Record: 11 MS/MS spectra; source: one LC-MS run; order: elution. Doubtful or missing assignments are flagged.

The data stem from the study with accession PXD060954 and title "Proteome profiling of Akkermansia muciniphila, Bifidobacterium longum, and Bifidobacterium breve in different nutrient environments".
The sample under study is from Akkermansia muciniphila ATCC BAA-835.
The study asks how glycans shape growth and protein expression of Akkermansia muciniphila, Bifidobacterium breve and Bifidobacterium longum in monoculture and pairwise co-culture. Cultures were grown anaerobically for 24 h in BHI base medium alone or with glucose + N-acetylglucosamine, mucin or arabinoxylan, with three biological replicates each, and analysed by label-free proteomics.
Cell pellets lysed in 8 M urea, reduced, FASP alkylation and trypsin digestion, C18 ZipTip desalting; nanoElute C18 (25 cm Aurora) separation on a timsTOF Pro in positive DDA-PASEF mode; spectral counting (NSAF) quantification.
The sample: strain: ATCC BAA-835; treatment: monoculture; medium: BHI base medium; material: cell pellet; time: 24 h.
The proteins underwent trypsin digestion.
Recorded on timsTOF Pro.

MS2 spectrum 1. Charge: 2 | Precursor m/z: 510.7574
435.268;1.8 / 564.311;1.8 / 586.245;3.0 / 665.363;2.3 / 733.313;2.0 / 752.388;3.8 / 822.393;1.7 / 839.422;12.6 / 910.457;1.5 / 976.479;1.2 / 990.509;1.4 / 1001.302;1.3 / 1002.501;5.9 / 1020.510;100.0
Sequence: none found
Precursor neutral mass: 1019.500 Da

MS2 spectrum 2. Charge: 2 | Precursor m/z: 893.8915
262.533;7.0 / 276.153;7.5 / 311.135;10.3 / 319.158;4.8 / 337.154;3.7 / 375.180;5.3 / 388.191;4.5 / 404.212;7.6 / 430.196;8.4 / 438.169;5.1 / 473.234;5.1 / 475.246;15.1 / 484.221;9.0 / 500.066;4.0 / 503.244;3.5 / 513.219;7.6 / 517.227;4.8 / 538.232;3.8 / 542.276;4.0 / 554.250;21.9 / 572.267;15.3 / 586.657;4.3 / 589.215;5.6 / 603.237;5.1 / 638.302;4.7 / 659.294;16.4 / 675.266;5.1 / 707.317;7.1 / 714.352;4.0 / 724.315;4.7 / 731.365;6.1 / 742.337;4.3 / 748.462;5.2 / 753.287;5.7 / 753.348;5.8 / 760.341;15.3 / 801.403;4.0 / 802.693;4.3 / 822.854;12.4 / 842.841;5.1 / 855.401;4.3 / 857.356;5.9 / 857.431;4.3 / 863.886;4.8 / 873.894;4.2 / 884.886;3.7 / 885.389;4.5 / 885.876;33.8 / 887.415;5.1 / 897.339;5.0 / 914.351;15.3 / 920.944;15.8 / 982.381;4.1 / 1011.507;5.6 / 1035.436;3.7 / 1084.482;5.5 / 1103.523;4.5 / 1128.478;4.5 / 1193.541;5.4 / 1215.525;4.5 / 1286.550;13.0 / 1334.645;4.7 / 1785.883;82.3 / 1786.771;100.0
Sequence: none found
Precursor neutral mass: 1785.768 Da

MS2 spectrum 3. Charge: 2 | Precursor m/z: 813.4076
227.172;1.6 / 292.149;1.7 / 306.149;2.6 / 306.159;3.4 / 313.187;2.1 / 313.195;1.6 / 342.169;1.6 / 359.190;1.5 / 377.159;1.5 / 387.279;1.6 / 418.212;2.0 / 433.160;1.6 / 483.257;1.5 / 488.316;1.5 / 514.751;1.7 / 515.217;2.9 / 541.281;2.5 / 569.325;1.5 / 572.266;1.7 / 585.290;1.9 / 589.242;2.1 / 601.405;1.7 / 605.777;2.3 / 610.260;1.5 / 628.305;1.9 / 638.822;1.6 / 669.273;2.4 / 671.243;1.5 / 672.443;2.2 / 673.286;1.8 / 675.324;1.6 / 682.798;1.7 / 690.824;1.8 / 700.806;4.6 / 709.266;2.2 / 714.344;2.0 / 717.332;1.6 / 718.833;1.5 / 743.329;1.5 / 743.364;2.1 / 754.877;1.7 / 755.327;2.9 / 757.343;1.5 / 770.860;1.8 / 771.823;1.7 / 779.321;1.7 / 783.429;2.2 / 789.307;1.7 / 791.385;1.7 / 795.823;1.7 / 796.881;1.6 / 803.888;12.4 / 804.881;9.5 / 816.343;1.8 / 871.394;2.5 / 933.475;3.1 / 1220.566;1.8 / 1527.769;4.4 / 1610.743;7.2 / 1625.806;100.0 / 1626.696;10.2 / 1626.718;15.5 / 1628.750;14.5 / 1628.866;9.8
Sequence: PHASEESTDALTVLR [likely, 70%]
Precursor neutral mass: 1624.801 Da
Peak annotations: 306.159 = b3, 387.279 = y3, 488.316 = y4, 601.405 = y5, 672.443 = y6, 804.881 = precursor-NH3++

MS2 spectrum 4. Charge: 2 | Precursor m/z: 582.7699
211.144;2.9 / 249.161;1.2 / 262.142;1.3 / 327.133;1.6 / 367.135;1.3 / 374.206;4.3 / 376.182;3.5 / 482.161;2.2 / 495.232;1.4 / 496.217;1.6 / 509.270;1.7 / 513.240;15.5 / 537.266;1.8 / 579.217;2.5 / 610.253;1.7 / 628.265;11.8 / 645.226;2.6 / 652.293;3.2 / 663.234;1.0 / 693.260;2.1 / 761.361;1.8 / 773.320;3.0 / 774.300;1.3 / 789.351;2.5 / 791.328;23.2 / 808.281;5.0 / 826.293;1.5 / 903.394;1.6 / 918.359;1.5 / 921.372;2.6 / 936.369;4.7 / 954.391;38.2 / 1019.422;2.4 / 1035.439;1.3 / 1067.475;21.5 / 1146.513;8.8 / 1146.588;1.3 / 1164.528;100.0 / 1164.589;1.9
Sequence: PLYYDHNDK [near certain, 99%]
Calculated mass: 1163.5247 Da | Backbone bonds with an ion: 7 of 8 | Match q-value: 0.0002 | Precursor neutral mass: 1163.525 Da | Order not shown by the fragments: D8-K9
Peak annotations: 211.144 = b2, 262.142 = y2, 327.133 = YY internal, 367.135 = DHN internal, 374.206 = b3, 376.182 = y3, 482.161 = DHND internal, 495.232 = y4-H2O, 496.217 = y4-NH3, 509.270 = a4, 513.240 = y4, 537.266 = b4, 579.217 = YYDH internal, 610.253 = y5-H2O, 628.265 = y5, 652.293 = b5, 761.361 = a6, 773.320 = y6-H2O, 774.300 = y6-NH3, 789.351 = b6, 791.328 = y6, 903.394 = b7, 936.369 = y7-H2O, 954.391 = y7, 1067.475 = y8, 1164.528 = precursor

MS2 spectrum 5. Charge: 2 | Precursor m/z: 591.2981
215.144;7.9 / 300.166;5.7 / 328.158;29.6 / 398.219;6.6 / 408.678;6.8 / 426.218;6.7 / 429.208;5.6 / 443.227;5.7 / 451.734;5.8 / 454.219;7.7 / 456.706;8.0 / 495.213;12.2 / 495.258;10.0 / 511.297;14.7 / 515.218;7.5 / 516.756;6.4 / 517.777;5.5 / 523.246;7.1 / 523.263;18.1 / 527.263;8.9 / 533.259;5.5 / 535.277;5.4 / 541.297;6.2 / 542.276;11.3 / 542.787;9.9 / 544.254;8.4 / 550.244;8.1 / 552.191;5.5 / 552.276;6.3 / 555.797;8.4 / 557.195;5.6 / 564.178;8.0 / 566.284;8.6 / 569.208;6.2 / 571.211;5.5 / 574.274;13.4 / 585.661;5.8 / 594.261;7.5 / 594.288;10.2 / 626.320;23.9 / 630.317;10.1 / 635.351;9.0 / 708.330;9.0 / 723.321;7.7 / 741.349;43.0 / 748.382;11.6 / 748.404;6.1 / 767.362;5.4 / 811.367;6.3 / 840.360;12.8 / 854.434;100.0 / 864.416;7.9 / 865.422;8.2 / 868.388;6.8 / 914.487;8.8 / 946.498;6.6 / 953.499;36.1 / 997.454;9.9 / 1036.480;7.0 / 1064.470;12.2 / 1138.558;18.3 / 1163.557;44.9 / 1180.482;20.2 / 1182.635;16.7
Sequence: NNVLDDIHNK [near certain, 99%]
Calculated mass: 1180.5836 Da | Backbone bonds with an ion: 5 of 9 | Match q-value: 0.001 | Precursor neutral mass: 1180.582 Da | Order not shown by the fragments: I7-K10
Peak annotations: 300.166 = a3, 328.158 = b3, 511.297 = y4, 626.320 = y5, 741.349 = y6, 854.434 = y7, 953.499 = y8

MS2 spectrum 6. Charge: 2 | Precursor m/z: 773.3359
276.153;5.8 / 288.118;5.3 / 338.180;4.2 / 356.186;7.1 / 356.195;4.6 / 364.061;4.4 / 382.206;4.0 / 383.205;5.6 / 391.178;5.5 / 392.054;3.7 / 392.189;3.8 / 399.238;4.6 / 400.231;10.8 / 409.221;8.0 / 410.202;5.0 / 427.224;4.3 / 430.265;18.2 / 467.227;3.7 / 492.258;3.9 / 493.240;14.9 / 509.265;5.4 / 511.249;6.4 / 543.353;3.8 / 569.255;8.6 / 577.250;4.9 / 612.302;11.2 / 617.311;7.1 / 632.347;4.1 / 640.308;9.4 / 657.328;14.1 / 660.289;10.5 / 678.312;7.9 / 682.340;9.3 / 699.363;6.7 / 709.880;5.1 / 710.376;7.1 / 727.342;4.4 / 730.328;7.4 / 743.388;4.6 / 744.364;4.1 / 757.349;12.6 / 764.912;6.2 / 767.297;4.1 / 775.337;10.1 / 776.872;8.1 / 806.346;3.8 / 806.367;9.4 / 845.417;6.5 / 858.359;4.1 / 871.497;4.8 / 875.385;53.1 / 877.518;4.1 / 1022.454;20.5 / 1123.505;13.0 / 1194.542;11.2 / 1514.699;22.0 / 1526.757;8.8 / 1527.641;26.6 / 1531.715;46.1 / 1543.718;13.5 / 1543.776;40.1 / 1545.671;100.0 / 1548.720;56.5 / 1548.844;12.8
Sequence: no reliable match
Precursor neutral mass: 1544.657 Da

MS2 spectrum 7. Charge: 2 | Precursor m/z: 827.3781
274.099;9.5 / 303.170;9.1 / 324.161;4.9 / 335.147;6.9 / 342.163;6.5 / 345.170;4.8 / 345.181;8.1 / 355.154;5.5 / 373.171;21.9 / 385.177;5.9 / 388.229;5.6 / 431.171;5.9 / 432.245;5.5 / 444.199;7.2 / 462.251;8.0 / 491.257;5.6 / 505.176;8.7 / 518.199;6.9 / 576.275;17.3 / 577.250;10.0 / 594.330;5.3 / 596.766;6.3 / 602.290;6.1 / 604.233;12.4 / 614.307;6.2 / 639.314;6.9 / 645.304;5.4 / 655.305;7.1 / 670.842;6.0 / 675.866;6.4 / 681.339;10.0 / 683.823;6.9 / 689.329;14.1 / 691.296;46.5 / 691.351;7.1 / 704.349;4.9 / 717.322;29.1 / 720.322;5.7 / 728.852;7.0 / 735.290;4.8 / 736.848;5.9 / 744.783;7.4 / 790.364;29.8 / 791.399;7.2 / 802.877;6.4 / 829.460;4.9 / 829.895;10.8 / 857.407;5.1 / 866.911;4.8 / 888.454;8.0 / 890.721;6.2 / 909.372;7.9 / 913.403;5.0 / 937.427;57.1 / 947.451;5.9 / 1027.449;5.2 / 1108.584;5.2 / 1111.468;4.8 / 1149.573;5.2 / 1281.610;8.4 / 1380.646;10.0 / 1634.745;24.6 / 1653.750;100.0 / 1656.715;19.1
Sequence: GTDVAC(cam)IFVN(deam)DTANR [likely, 75%] / GTDVAC(cam)IFVNDTAN(deam)R [long shot, 20%]
Precursor neutral mass: 1652.742 Da
Peak annotations for the leading candidate: 274.099 = b3, 355.154 = b4-H2O, 373.171 = b4, 444.199 = b5, 576.275 = y5, 596.766 = y10-H2O++, 604.233 = b6, 691.296 = y6, 717.322 = b7, 790.364 = y7, 937.427 = y8, 1281.610 = y11, 1380.646 = y12, 1653.750 = precursor

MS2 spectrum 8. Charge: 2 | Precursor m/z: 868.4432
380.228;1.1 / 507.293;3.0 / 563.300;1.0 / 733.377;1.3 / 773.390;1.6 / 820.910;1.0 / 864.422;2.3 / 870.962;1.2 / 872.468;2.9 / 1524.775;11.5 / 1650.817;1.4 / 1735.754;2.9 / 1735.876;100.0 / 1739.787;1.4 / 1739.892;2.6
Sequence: PNPVVEHVMEASSLAR [very likely, 90%]
Calculated mass: 1734.8723 Da | Backbone bonds with an ion: 5 of 15 | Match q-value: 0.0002 | Precursor neutral mass: 1734.872 Da | Order not shown by the fragments: P1-N2, P3-V5, E6-H7, E10-R16
Peak annotations: 507.293 = b5, 733.377 = y7, 773.390 = b7, 864.422 = y8, 872.468 = b8, 1524.775 = y14, 1735.876 = precursor

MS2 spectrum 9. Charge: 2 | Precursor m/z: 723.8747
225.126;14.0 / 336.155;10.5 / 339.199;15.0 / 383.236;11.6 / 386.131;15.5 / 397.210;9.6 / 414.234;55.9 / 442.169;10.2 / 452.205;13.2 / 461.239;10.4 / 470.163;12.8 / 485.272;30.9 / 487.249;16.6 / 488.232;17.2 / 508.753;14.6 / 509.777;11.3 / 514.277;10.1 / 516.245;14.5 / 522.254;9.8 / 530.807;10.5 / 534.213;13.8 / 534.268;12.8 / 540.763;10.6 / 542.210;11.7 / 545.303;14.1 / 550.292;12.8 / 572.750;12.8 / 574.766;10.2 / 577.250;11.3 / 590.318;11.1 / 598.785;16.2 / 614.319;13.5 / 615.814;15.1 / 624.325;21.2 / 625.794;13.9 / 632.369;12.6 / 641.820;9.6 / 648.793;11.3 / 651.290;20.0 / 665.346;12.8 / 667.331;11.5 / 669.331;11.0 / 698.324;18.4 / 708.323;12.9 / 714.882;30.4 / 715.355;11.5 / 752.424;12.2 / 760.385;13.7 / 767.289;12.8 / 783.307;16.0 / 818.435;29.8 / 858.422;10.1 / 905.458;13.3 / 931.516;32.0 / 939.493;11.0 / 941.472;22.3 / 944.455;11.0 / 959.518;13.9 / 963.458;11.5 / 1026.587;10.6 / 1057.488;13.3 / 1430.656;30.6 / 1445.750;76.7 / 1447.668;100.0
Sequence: TTGEVYPTIAPNAL [very likely, 85%]
Calculated mass: 1445.7402 Da | Backbone bonds with an ion: 3 of 13 | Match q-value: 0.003 | Precursor neutral mass: 1445.735 Da | Order not shown by the fragments: T1-V5, Y6-I9, P11-L14
Peak annotations: 397.210 = y4-NH3, 414.234 = y4, 485.272 = y5, 488.232 = b5, 959.518 = y9

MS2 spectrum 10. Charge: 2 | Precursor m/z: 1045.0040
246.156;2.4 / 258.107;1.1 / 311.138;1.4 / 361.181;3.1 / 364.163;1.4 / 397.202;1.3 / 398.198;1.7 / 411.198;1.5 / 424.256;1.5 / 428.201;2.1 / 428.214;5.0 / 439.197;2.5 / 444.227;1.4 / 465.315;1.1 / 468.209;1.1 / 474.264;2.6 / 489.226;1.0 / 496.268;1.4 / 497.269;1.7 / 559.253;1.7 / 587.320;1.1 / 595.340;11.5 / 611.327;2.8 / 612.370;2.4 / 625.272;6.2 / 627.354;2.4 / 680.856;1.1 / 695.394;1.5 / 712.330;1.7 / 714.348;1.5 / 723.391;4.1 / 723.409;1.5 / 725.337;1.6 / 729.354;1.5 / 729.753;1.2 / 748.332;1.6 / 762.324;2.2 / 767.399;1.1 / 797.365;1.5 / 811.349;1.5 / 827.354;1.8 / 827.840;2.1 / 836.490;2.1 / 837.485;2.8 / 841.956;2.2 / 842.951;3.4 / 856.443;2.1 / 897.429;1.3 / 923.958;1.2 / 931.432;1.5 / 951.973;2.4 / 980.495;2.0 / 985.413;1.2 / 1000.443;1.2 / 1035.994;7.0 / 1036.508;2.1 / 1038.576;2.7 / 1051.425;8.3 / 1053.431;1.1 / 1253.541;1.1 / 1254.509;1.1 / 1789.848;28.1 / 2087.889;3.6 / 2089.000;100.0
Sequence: ADIPVVQITTGTMC(triox)HLDAR [very likely, 90%]
Calculated mass: 2087.9980 Da | Backbone bonds with an ion: 13 of 18 | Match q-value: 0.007 | Precursor neutral mass: 2087.993 Da | Order not shown by the fragments: A1-D2, G11-M13, A18-R19
Peak annotations: 246.156 = y2, 361.181 = y3, 397.202 = b4, 424.256 = PVVQ internal, 474.264 = y4, 496.268 = b5, 595.340 = b6, 611.327 = y5, 723.409 = b7, 762.324 = y6, 797.365 = y14++, 836.490 = b8, 951.973 = y17++, 1035.994 = precursor-H2O++, 1036.508 = precursor-NH3++, 1038.576 = b10, 1051.425 = y9, 1253.541 = y11, 1789.848 = y16, 2089.000 = precursor

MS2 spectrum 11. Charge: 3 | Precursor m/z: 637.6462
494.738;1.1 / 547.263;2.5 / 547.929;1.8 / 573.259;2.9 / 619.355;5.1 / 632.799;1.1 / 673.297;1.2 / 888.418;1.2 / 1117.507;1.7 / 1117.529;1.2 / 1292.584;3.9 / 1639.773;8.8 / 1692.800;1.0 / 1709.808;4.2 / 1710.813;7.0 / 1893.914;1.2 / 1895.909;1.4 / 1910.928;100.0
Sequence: SIAPVVPGEQEFPYAIR, carrying a calcium ion in place of two protons (+37.947 Da) at an undetermined site [toss-up, 40%]
Precursor neutral mass: 1909.917 Da
Peak annotations: 547.263 = y14+++, 619.355 = y5, 888.418 = b9, 1292.584 = b12, 1639.773 = y14, 1692.800 = y15-H2O, 1710.813 = y15, 1910.928 = precursor